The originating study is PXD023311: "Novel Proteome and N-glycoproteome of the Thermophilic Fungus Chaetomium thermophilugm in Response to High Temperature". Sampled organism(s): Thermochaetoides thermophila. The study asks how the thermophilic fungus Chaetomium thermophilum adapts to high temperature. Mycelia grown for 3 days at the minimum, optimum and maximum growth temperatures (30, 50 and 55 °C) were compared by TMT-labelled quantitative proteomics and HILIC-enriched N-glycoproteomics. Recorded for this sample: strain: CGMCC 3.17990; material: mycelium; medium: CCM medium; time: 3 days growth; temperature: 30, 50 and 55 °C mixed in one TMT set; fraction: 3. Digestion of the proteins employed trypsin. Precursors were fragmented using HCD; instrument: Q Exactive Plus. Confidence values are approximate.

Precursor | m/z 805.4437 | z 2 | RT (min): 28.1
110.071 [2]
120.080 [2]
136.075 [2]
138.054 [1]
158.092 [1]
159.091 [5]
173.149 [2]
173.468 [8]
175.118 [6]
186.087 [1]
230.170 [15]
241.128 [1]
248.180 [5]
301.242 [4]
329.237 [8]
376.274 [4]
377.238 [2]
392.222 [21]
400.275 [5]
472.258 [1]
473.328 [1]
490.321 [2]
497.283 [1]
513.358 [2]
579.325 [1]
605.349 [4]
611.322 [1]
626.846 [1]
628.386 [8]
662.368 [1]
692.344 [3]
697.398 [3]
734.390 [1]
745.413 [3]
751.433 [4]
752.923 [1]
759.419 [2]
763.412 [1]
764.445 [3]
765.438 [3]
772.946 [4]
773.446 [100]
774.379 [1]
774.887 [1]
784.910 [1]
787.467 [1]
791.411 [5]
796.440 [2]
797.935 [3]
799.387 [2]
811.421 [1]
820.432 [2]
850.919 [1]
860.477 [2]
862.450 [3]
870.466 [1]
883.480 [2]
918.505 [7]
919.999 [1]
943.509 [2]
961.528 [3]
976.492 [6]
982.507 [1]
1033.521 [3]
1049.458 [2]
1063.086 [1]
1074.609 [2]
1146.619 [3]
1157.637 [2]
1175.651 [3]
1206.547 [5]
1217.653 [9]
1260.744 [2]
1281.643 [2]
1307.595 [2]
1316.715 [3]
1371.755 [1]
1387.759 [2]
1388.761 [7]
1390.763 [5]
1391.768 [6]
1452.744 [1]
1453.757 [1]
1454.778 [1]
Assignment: [+229.1629]-VALDMTTLTIM[+15.9949]R (very high, 99%)
Elemental formula: C66[13C]4H125N16[15N]O21S2; Monoisotopic mass: 1608.8782 Da; Error: -3.3 ppm; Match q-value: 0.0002; Protein's organism: Chaetomium thermophilum; Observed mass: 1608.873 Da; Residues whose order the peaks leave open: I10-M11
Peak annotations: 773.446 -> prec-CH4SO++, 230.170 -> tag ion, 1217.653 -> y11-CH4SO, 628.386 -> b4, 329.237 -> b1, 918.505 -> y8-CH4SO, 175.118 -> y1, 400.275 -> b2, 301.242 -> a1, 961.528 -> b7, 1146.619 -> y10-CH4SO, 1175.651 -> b9, 1074.609 -> b8, 513.358 -> b3, 860.477 -> b6, 759.419 -> b5, 1157.637 -> b9-H2O, 943.509 -> b7-H2O, 796.440 -> prec-H2O++, 1281.643 -> y11, 787.467 -> y7-CH4SO, 982.507 -> y8, 158.092 -> y1-NH3